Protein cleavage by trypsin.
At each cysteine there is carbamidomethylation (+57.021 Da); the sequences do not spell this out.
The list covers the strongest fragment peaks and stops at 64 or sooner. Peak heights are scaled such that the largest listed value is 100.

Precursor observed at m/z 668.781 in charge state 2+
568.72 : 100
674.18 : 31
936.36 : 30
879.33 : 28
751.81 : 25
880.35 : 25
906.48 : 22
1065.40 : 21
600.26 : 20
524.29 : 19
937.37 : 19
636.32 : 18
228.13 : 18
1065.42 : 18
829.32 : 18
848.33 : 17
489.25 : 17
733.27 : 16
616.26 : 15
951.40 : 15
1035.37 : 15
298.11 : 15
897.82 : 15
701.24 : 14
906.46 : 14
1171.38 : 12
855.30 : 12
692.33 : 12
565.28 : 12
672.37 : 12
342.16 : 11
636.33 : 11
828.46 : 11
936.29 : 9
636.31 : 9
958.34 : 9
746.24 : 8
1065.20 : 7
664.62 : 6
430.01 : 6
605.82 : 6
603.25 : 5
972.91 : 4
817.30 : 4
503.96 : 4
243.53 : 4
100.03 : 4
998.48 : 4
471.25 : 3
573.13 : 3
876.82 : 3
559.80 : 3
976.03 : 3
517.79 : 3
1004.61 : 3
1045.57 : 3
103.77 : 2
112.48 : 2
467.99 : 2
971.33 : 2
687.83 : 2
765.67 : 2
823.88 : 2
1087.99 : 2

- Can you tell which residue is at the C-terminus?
  That is arginine (R).

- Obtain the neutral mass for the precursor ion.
  In daltons, 1335.547, from (m/z − 1.00728) × 2.

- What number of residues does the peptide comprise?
  It has 12 residues.

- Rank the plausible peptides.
  SLAEGY[Phospho]FDAAGR
Probability: 99%

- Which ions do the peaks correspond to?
  568.72 is y_10++ | 936.36 is y_8+ | 879.33 is y_7+ | 1065.40 is y_9+ | 848.33 is b_7+ | 489.25 is y_5+ | 616.26 is y_11-H2O++ | 701.24 is b_6+ | 636.31 is y_6+

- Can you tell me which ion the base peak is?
  m/z 568.72 is due to y_10++, that is, the last 10 residues (AEGYFDAAGR), charge 2+.

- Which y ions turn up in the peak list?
  y5, y6, y7, y8, y9 and y10.

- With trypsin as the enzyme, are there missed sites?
  The peptide contains none.